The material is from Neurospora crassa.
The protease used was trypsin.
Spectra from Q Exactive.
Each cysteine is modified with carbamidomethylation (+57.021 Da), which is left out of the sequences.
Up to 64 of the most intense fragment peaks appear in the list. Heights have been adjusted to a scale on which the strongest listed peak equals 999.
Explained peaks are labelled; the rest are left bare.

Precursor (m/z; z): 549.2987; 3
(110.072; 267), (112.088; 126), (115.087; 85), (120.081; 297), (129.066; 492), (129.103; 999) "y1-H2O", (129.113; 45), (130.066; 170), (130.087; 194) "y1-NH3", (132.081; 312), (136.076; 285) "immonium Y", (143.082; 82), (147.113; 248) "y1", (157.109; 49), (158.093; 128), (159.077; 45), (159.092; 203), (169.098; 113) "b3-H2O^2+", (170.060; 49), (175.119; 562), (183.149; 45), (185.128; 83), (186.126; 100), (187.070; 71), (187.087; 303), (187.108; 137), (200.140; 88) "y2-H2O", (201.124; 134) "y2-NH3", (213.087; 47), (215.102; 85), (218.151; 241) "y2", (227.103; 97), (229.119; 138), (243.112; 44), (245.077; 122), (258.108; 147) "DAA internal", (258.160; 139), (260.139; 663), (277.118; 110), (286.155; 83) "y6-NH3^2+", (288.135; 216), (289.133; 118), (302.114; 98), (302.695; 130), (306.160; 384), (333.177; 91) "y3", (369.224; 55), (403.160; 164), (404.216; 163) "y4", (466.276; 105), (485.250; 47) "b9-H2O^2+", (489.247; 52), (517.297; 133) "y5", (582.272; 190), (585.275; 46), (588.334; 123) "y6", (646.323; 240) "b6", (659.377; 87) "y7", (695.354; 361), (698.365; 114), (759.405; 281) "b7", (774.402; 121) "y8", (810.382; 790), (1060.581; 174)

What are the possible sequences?
KPEYGALLDAAIADAK
Conf.: 99%

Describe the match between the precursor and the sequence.
We calculate m/z 549.2980, so the error is +1.2 ppm.